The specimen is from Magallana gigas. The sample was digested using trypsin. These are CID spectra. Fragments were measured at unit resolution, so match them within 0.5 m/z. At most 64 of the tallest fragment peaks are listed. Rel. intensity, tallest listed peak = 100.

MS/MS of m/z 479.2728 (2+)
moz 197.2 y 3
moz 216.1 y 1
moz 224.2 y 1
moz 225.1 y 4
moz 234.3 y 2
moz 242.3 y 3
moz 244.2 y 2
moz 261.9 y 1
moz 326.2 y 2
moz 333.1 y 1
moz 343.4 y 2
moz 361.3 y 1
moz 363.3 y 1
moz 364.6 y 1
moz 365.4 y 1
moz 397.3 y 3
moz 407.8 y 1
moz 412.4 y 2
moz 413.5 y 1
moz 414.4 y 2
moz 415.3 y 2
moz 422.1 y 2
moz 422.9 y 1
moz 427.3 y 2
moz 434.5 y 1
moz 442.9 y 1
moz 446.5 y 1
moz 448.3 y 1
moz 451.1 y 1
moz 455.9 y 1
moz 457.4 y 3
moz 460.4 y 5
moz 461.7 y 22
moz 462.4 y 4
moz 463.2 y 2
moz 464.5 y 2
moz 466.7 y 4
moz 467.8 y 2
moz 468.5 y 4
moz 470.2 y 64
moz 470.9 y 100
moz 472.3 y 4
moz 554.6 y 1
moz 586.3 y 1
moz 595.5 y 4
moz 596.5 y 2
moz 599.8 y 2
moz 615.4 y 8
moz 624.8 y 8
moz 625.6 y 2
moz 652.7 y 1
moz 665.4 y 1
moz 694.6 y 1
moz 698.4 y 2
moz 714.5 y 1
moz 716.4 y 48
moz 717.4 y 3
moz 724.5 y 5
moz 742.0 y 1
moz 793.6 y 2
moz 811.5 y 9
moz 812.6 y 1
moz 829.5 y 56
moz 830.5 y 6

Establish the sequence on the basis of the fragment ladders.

The precursor at m/z 479.2728 with charge 2+ has a neutral mass of 956.531 Da.

From a start of water plus a proton (19.018), the y ions read from the C-terminal end:
y? 397.3: +378.3 = an open gap
y? 615.4: +218.1 = a gap that may be A + F, or A + M(+15.99), or C + D, or M + S (this step gives no order)
y? 716.4: +101.0 = T
y? 829.5: +113.1 = L/I
Interval from the last y ion to the full peptide (MH+): 128.0 = K/Q

Starting from a proton (1.007), the b series reads from the N-terminus:
b2 242.3: +241.3 = a gap that may be K/Q + L/I (this step gives no order)
b? 724.5: +482.2 = an open gap
b? 811.5: +87.0 = S
From the end of the b ladder to the whole peptide (MH+, less water): 128.0 = K/Q

b 724.5 plus y 397.3 differs from the neutral mass plus two protons by 163.3 = Y

Combined: (K/Q)LT[gap 218.1]YS(K/Q). These steps give only the mass of each gap. Any L could be I.

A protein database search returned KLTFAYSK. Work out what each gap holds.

- FA: calculated 218.106, observed 218.1
Whole peptide: calculated 956.533 Da, measured 956.531.

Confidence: very strong, 99%
Peak annotations:
242.3 → b(2)
397.3 → y(3)
415.3 → y(7)++
462.4 → a(4)
470.2 → p-H2O++
472.3 → b(4)-H2O
615.4 → y(5)
716.4 → y(6)
717.4 → y(6) iso1
724.5 → b(6)
793.6 → b(7)-H2O
811.5 → b(7)
812.6 → b(7) iso1
829.5 → y(7)
830.5 → y(7) iso1